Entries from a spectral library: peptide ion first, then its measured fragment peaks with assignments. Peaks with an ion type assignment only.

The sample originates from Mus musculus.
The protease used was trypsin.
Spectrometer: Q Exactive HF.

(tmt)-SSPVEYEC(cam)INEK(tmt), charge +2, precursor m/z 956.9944
mass_to_charge 136.076 i 62 id immonium Y
mass_to_charge 230.171 i 1000 id cleaved tag
mass_to_charge 289.208 i 91 id a1
mass_to_charge 317.203 i 217 id b1
mass_to_charge 326.171 i 50 id PVE internal
mass_to_charge 376.241 i 165 id a2
mass_to_charge 376.277 i 288 id y1
mass_to_charge 386.225 i 45 id b2-H2O
mass_to_charge 404.235 i 236 id b2
mass_to_charge 487.309 i 27 id y2-H2O
mass_to_charge 505.319 i 77 id y2
mass_to_charge 572.361 i 107 id a4
mass_to_charge 600.357 i 105 id b4
mass_to_charge 619.363 i 146 id y3
mass_to_charge 701.405 i 86 id a5
mass_to_charge 729.400 i 182 id b5
mass_to_charge 732.447 i 44 id y4
mass_to_charge 1021.513 i 114 id b7
mass_to_charge 1153.542 i 32 id a8
mass_to_charge 1181.540 i 57 id b8
mass_to_charge 1184.585 i 63 id y7
mass_to_charge 1408.656 i 36 id b10
mass_to_charge 1509.755 i 27 id y10
Confidence: 99%

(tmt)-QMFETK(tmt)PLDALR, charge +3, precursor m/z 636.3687
mass_to_charge 102.056 i 35 id immonium E
mass_to_charge 112.088 i 72 id immonium R-NH3
mass_to_charge 120.081 i 107 id immonium F
mass_to_charge 157.134 i 121 id AL-CO internal
mass_to_charge 158.093 i 155 id y1-NH3
mass_to_charge 175.119 i 668 id y1
mass_to_charge 183.150 i 91 id PL-CO internal
mass_to_charge 185.129 i 49 id AL internal
mass_to_charge 211.144 i 40 id PL internal
mass_to_charge 230.171 i 1000 id cleaved tag
mass_to_charge 271.177 i 64 id y2-NH3
mass_to_charge 326.171 i 126 id PLD internal
mass_to_charge 330.234 i 155 id a1
mass_to_charge 342.215 i 45 id y3-NH3
mass_to_charge 358.230 i 339 id b1
mass_to_charge 359.241 i 733 id y3
mass_to_charge 397.209 i 94 id PLDA internal
mass_to_charge 459.314 i 49 id TK(tmt) internal
mass_to_charge 461.276 i 36 id a2
mass_to_charge 474.268 i 54 id y4
mass_to_charge 489.271 i 213 id b2
mass_to_charge 603.344 i 36 id b6-H2O^2
mass_to_charge 608.343 i 55 id a3
mass_to_charge 612.348 i 220 id b6^2
mass_to_charge 684.406 i 227 id y6
mass_to_charge 735.425 i 33 id FETK(tmt) internal
mass_to_charge 737.385 i 32 id a4
mass_to_charge 765.383 i 159 id b4
mass_to_charge 774.931 i 283 id b9^2
mass_to_charge 866.433 i 71 id b5
Confidence: 99%